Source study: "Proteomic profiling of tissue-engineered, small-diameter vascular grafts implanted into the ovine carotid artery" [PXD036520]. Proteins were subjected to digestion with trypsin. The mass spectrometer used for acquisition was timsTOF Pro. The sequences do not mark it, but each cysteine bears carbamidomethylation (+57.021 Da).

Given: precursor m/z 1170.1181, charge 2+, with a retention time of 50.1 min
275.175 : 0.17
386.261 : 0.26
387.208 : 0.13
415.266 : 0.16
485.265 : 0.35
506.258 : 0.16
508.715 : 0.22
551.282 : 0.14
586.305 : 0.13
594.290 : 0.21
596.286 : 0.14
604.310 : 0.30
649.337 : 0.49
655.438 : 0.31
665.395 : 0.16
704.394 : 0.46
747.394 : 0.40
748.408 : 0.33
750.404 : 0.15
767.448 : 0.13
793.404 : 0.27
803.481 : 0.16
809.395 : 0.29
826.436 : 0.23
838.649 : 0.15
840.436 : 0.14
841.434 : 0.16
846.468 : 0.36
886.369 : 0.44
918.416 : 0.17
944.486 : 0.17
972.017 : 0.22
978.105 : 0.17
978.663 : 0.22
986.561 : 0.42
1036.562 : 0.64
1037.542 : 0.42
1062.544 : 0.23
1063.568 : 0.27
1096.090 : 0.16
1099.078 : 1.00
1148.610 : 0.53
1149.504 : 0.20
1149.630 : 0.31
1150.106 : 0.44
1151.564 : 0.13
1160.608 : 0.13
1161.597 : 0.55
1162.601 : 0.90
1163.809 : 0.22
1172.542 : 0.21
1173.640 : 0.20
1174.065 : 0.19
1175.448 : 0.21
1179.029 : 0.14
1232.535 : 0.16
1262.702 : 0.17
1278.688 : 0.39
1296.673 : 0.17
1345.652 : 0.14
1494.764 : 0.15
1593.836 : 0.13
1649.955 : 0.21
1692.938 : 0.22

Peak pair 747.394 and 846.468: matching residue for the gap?
That is a gap of 99.074, so it matches valine (V) (residue mass 99.068).

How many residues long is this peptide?
Residues: 20.

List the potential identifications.
[Carbamyl]-VKDVYVVTDQIPVFVTMSQK - 85%

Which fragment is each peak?
| m/z | ion |
|---|---|
| 275.175 | y2 |
| 485.265 | b4 |
| 506.258 | int(KDVY) |
| 594.290 | y5 |
| 747.394 | b6 |
| 750.404 | b13++ |
| 840.436 | y7 |
| 846.468 | b7 |
| 1036.562 | y9 |
| 1062.544 | b9 |
| 1099.078 | y19++ |
| 1149.630 | y10 |
| 1161.597 | parent-NH3++ |

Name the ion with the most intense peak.
m/z 1099.078 is y19++: the last 19 residues (KDVYVVTDQIPVFVTMSQK), charge 2+.